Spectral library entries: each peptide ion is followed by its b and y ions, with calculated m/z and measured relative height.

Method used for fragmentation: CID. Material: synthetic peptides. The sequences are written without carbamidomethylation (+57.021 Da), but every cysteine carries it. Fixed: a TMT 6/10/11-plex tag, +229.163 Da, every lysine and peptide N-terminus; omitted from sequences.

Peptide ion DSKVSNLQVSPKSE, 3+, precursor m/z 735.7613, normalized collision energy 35
```
[665.890,100] [b8²⁺]
[776.435,51] [y5]
[689.403,35] [y4]
[875.504,28] [y6]
[715.424,21] [b9²⁺]
[758.940,20] [b10²⁺]
[601.861,17] [b7²⁺]
[545.319,16] [b6²⁺]
[931.043,10] [y13²⁺]
[1003.562,10] [y7]
[986.096,9] [b12²⁺]
[1116.646,4] [y8]
[432.229,3] [b2]
[488.297,3] [b5²⁺]
[592.350,3] [y3]
[888.555,3] [b4]
[1089.630,3] [b6]
[1202.714,3] [b7]
[395.247,2] [b3²⁺]
[789.487,2] [b3]
[887.527,2] [y12²⁺]
[1230.689,2] [y9]
[1317.721,2] [y10]
[1330.773,2] [b8]
[1429.842,2] [b9]
[1516.874,2] [b10]
[975.588,1] [b5]
```

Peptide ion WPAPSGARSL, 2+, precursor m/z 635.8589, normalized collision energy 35
```
[855.468,100] [y9]
[416.250,44] [b1]
[526.796,17] [b8²⁺]
[584.339,11] [b3]
[570.312,6] [b9²⁺]
[687.378,6] [y7]
[513.302,3] [b2]
[896.483,3] [b7]
[590.326,2] [y6]
[758.416,2] [y8]
[768.424,2] [b5]
[825.446,2] [b6]
```

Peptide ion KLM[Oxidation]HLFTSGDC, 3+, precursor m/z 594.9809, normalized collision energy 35
```
[802.947,100] [b10²⁺]
[673.407,20] [b7²⁺]
[622.883,19] [b6²⁺]
[745.434,17] [b9²⁺]
[549.349,16] [b5²⁺]
[539.177,9] [y5]
[542.215,9] [y9²⁺]
[179.048,8] [y1]
[716.923,8] [b8²⁺]
[294.075,7] [y2]
[492.807,7] [b4²⁺]
[438.129,5] [y4]
[351.097,4] [y3]
[686.245,4] [y6]
[424.277,2] [b3²⁺]
[700.512,2] [b2]
[468.698,1] [y8²⁺]
[799.329,1] [y7]
```

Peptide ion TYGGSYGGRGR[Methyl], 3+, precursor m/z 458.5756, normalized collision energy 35
```
[608.324,100] [b4]
[695.356,49] [b5]
[522.255,30] [y10²⁺]
[440.723,24] [y9²⁺]
[593.296,17] [b10²⁺]
[331.218,16] [b1]
[551.303,14] [b3]
[230.143,11] [y4²⁺]
[564.785,11] [b9²⁺]
[340.185,8] [y6²⁺]
[383.701,8] [y7²⁺]
[494.281,8] [b2]
[516.300,8] [y5]
[189.135,6] [y1]
[246.156,6] [y2]
[258.654,4] [y5²⁺]
[679.363,4] [y6]
[412.212,3] [y8²⁺]
[858.419,3] [b6]
[201.632,1] [y3²⁺]
[402.257,1] [y3]
[972.462,1] [b8]
```

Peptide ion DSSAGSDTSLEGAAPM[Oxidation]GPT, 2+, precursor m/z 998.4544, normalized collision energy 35
```
[1478.681,100] [b14]
[518.228,99] [y5]
[1407.644,38] [b13]
[589.265,37] [y6]
[519.261,31] [b3]
[1279.585,19] [b11]
[590.298,16] [b4]
[717.324,11] [y8]
[846.366,11] [y9]
[1150.542,11] [b10]
[950.426,7] [b8]
[959.450,5] [y10]
[1037.458,4] [b9]
[1722.769,4] [b16]
[1046.482,3] [y11]
[1336.607,3] [b12]
[1477.647,3] [y16]
[734.352,2] [b6]
[849.379,2] [b7]
[1262.557,2] [y13]
[1406.610,2] [y15]
[1779.790,2] [b17]
[345.197,1] [b1]
[647.320,1] [b5]
[660.302,1] [y7]
```

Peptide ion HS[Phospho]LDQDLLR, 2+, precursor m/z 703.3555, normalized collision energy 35
```
[644.373,100] [y5]
[401.287,61] [y3]
[872.484,61] [y7]
[436.745,44] [y7²⁺]
[762.339,37] [b4]
[1005.424,27] [b6]
[759.400,21] [y6]
[367.229,20] [b1]
[503.216,11] [b6²⁺]
[1039.482,11] [y8]
[516.314,9] [y4]
[1231.592,8] [b8]
[559.758,7] [b7²⁺]
[890.397,6] [b5]
[534.227,5] [b2]
[647.312,5] [b3]
[616.300,4] [b8²⁺]
[288.203,3] [y2]
[1118.508,3] [b7]
[520.245,2] [y8²⁺]
[445.702,1] [b5²⁺]
```

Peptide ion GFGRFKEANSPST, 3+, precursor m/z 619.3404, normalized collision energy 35
```
[733.419,100] [b9²⁺]
[776.935,96] [b10²⁺]
[605.319,80] [y9²⁺]
[640.879,68] [b7²⁺]
[868.978,44] [b12²⁺]
[304.150,32] [y3]
[324.195,16] [b4²⁺]
[576.262,16] [y6]
[676.398,16] [b8²⁺]
[711.881,16] [y11²⁺]
[785.415,16] [y12²⁺]
[391.182,12] [y4]
[434.260,8] [b2]
[491.282,8] [b3]
[683.370,8] [y10²⁺]
[287.192,4] [b1]
[705.305,4] [y7]
[794.451,4] [b5]
```